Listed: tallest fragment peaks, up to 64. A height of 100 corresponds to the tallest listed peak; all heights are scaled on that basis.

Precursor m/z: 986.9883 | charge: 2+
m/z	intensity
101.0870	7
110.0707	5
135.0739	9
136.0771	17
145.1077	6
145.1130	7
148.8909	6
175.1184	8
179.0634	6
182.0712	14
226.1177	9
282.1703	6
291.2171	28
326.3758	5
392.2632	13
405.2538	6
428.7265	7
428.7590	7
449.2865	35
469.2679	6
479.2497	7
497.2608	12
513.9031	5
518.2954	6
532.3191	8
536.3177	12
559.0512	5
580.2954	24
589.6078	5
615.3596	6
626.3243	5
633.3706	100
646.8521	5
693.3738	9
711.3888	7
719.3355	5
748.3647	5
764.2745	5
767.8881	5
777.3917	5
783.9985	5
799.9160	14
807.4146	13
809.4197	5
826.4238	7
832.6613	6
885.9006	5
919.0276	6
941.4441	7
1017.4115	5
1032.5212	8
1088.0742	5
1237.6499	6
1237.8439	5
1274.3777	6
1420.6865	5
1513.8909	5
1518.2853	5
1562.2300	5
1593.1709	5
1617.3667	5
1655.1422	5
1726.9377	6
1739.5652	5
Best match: (itraq4)-HSQTIDDPQC(pam)PSGTK(itraq4) [good, 90%]
Mods: an iTRAQ 4-plex tag on the N-terminus, propionamide on C10 and an iTRAQ 4-plex tag on K15 | Molecular formula: C76[13C]6H133N23[15N]2O29S | Monoisotopic mass: 1971.9564 Da | Cleavages seen: 11 of 14 | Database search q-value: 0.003 | Protein: Collagen alpha-1(IV) chain (COL4A1, P02462) | Taxon: Homo sapiens | Observed mass: 1971.962 Da
Marked peaks: y1 at 291.2171; y2 at 392.2632; y3 at 449.2865; y4 at 536.3177; y5 at 633.3706; y6 at 807.4146; y8 at 1032.5212; b1 at 282.1703; b3 at 497.2608; b5 at 711.3888; b6 at 826.4238; b7 at 941.4441; b11^2 at 719.3355; y4-H2O at 518.2954; y5-H2O at 615.3596; b3-H2O at 479.2497; b4-H2O at 580.2954; b5-H2O at 693.3738; a3 at 469.2679; int. PQ at 226.1177; immonium H at 110.0707

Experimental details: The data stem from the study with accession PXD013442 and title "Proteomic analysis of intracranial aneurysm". Sample origin: Homo sapiens. Sample details: material: brain vessel tissue; groups in itraq mix: control and three intracranial aneurysm subgroups (pooled). Cleaved with trypsin. Instrument: LTQ Orbitrap (fragmentation by HCD).